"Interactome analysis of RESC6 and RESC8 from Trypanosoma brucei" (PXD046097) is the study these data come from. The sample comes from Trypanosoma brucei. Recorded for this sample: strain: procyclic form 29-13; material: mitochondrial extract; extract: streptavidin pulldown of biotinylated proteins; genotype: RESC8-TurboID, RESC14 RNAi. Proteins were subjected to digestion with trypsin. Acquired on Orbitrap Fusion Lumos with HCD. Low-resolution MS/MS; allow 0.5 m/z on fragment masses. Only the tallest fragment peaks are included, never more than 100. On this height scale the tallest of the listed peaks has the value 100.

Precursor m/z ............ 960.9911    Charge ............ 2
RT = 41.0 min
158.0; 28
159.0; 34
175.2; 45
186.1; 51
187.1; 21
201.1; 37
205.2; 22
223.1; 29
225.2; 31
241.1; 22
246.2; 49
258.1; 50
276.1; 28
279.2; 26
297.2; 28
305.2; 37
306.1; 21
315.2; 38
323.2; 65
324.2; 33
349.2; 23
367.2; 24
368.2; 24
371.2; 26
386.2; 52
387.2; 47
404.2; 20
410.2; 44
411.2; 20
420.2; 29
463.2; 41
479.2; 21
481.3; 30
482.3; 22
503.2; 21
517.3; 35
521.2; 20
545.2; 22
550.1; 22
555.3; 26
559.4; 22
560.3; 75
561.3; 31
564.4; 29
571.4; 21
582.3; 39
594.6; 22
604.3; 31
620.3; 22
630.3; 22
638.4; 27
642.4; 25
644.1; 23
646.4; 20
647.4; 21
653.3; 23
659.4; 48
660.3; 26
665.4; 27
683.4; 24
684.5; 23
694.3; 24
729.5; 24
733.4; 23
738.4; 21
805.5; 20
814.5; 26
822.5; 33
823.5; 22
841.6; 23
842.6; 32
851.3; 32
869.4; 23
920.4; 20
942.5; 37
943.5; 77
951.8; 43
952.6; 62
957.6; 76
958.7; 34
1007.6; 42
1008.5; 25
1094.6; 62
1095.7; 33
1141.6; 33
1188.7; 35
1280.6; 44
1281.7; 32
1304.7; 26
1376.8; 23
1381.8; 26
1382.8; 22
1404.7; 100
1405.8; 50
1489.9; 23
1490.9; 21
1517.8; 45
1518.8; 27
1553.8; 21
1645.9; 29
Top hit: RLLATSSIDC[+57.0215]ASELQEK
Confidence in the match: confident, 99%
Competing matches: none
Molecular formula: C79H137N23O30S
Calculated mass: 1919.9622 Da
Precursor mass error: +2.8 ppm
Explained intensity: 21%
Cleavages seen: 10 of 16
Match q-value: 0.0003
Protein match: Uncharacterized protein (Tb10.26.0630, Q389K6)
Position in protein: 634-650
Assigned peaks: 276.1 (y2+), 404.2 (y3+), 517.3 (y4+), 555.3 (b5+), 642.4 (b6+), 646.4 (y5+), 729.5 (b7+), 733.4 (y6+), 842.6 (b8+), 951.8 (precursor-H2O++), 957.6 (b9+), 958.7 (b9+ isotope), 1188.7 (b11+), 1404.7 (b13+), 1405.8 (b13+ isotope), 1517.8 (b14+), 1518.8 (b14+ isotope), 1645.9 (b15+)